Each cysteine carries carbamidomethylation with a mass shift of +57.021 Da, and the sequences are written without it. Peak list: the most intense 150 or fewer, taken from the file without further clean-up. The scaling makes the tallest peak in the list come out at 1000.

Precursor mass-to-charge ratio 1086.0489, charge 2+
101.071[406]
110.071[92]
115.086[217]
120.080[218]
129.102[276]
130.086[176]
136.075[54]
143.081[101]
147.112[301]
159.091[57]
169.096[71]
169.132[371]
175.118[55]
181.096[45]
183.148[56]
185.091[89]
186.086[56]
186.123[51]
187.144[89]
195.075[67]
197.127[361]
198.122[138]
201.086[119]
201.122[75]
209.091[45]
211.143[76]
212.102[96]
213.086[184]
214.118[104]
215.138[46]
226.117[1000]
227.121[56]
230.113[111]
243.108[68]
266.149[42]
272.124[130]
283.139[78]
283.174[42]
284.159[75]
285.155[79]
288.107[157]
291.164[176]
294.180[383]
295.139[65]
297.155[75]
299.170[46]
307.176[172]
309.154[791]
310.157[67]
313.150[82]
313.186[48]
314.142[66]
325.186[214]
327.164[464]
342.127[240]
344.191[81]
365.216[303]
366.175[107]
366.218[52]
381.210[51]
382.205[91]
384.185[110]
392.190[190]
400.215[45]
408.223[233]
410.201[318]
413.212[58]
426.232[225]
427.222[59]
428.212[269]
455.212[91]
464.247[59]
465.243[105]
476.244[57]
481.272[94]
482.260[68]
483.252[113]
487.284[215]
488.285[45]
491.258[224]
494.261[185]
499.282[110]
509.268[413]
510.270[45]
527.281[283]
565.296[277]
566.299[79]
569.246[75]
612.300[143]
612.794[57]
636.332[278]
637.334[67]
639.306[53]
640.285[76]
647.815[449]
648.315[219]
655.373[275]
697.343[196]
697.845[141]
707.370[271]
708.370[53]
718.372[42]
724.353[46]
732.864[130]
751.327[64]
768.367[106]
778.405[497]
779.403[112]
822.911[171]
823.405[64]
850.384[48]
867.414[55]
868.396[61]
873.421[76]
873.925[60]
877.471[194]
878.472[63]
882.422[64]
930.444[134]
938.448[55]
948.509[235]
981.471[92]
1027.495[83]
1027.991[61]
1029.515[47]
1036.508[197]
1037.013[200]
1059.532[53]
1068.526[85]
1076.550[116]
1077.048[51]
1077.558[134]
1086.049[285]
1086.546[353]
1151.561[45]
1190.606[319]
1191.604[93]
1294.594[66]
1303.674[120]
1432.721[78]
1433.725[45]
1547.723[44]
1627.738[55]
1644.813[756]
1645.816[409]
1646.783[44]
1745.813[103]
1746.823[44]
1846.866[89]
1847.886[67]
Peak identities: 147.112: y1 +K; 294.180: y2 +F; 365.216: y3 +A; 494.261: y4 +E; 565.296: y5 +A; 636.332: y6 +A; 707.370: y7 +A; 778.405: y8 +A; 877.471: y9 +V; 948.509: y10 +A; 1190.606: y12 +NQ; 1432.721: y14 +EI; 1644.813: y16 +PD; 822.911: y16^2+; 1036.508: y20^2+; 197.127: b2 +VP; 325.186: b3 +Q; 426.232: b4 +T; 527.281: b5 +T; 868.396: b8 +PDE; 981.471: b9 +I; 129.102: y1-H2O; 130.086: y1-NH3; 476.244: y4-H2O; 1059.532: y11-NH3; 1027.495: y20-H2O^2+; 307.176: b3-H2O; 408.223: b4-H2O; 509.268: b5-H2O; 850.384: b8-H2O; 169.132: a2; 499.282: a5; 1086.049: prec^2+; 115.086: AA-CO internal; 143.081: AA internal; 185.091: PD-CO internal; 198.122: PQ-CO internal; 201.086: AE internal; 212.102: QT-H2O internal; 213.086: PD internal; 214.118: AAA internal; 226.117: PQ internal; 230.113: QT internal; 243.108: NQ internal; 272.124: AAE internal; 285.155: AAAA internal; 299.170: QAV internal; 309.154: PQT-H2O internal; 313.186: AVAA internal; 314.142: NQA internal; 327.164: PQT internal; 342.127: PDE internal; 413.212: NQAV internal; 428.212: PQTT internal; 455.212: PDEI internal; 640.285: PQTTPD internal; 101.071: imm Q; 120.080: imm F; 227.121: PQ internal isotope; 310.157: PQT-H2O internal isotope; 366.218: y3 isotope; 510.270: b5-H2O isotope; 566.299: y5 isotope; 637.334: y6 isotope; 708.370: y7 isotope; 779.403: y8 isotope; 878.472: y9 isotope; 1027.991: y20-H2O^2+ isotope; 1037.013: y20^2+ isotope; 1086.546: prec^2+ isotope; 1191.604: y12 isotope; 1433.725: y14 isotope; 1645.816: y16 isotope
Rank 1: VPQTTPDEINQAVAAAAEAFK - almost certain
PTMs: none | Chemical formula: C95H151N25O33 | Matched intensity: 67% | Backbone bonds with an ion: 18 of 20 | Order taken from the database: P6-D7, N10-Q11

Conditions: The protease here was trypsin. Acquisition: HCD on Q Exactive.